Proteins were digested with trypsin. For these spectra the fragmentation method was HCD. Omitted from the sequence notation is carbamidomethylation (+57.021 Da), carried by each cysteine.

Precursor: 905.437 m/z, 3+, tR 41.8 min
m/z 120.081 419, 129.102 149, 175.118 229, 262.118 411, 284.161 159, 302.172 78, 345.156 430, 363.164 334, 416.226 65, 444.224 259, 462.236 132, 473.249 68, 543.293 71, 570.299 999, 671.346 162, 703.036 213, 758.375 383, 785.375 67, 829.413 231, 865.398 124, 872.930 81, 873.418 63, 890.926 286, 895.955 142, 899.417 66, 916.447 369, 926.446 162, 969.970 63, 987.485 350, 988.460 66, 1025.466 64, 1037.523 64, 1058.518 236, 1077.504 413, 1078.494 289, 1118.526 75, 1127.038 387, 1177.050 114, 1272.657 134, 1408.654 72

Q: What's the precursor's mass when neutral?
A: In daltons, 2713.289, from (m/z − 1.00728) × 3.

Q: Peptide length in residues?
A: 26 residues.

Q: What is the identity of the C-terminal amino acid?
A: Arginine (R).

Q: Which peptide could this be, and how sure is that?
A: FNTVVSQSAPNHCTLAASASTPPSNR
Confidence in the match: 99%
Runners-up: none

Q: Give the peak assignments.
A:
y1 +R: 175.118
y4 +PSN: 473.249
y5 +P: 570.299
y6 +T: 671.346
y7 +S: 758.375
y8 +A: 829.413
y9 +S: 916.447
y10 +A: 987.485
y11 +A: 1058.518
y13 +TL: 1272.657
y15++ +HC: 785.375
y17++ +PN: 890.926
y18++ +A: 926.446
y19++ +S: 969.970
y21++ +SQ: 1077.504
y22++ +V: 1127.038
b2 +FN: 262.118
b3 +T: 363.164
b4 +V: 462.236
y20-NH3++: 1025.466
y22-NH3++: 1118.526
b3-H2O: 345.156
b4-H2O: 444.224
b5-H2O: 543.293
parent-H2O+++: 899.417
F immonium: 120.081